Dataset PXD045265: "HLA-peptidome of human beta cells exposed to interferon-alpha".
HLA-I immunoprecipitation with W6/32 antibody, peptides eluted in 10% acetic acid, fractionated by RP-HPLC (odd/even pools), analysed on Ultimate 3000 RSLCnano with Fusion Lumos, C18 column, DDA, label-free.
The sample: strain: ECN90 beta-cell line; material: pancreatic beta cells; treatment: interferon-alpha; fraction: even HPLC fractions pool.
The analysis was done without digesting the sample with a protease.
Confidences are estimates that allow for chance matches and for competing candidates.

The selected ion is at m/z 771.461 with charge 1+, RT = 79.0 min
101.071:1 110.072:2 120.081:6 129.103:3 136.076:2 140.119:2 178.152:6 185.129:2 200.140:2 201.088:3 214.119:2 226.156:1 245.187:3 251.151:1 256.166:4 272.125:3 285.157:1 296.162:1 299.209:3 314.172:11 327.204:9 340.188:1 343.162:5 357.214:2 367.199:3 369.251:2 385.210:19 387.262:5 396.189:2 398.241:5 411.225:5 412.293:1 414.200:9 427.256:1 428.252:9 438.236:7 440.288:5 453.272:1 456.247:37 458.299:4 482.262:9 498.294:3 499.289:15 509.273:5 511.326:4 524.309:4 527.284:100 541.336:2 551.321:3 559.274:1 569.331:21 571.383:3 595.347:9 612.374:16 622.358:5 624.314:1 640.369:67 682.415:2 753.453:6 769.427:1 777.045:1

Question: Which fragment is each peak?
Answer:
245.187: y2
387.262: y4
458.299: y5
571.383: y6
201.088: b2
314.172: b3
385.210: b4
456.247: b5
527.284: b6
640.369: b7
369.251: y4-18
682.415: y7-18
367.199: b4-18
438.236: b5-18
509.273: b6-18
622.358: b7-18
357.214: a4
428.252: a5
499.289: a6
612.374: a7
753.453: p-18
185.129: int(LA)
214.119: int(AAA)
256.166: int(LAA)
327.204: int(LAAA)

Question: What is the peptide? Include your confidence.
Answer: AELAAALL
Assignment confidence: almost certain

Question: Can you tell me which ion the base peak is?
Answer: Ion b6 is the peak at m/z 527.284: the first 6 residues (AELAAA), charge 1+.

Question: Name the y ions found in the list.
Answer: y2, y4, y5 and y6.